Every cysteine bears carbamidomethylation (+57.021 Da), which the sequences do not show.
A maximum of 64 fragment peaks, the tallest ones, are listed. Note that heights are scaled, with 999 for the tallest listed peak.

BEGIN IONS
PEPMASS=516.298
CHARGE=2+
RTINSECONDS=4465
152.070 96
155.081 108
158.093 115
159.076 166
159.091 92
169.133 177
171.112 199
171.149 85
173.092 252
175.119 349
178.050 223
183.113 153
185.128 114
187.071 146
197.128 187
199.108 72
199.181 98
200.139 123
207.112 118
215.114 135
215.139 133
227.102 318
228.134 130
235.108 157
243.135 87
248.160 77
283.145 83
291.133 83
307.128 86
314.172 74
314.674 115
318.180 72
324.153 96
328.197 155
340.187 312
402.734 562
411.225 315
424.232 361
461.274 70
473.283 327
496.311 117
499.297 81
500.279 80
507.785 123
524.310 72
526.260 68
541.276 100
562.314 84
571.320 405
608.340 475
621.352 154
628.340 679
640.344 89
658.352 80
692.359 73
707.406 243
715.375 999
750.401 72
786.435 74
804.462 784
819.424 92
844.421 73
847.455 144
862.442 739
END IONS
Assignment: AGVPVFNTVK, fair, 70%
Observed mass: 1030.581 Da
Fragment annotation:
a3: 200.14
b3: 228.13
y7²⁺: 402.73
y4: 461.27
precursor-NH3²⁺: 507.79
b6: 571.32
y5: 608.34
int. PVFNTV: 658.35
y6: 707.41
y7: 804.46

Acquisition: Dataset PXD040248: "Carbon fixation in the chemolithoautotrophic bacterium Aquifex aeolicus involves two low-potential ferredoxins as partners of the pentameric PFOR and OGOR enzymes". The sample under study is from Aquifex aeolicus. Recorded for this sample: strain: VF5; material: cells; medium: SME mineral medium with thiosulfate under H2/CO2; time: late exponential phase; extract: total protein extract (5% SDS), S-Trap digestion. Protein digestion was performed with trypsin. Instrument = Q Exactive; fragmentation = HCD.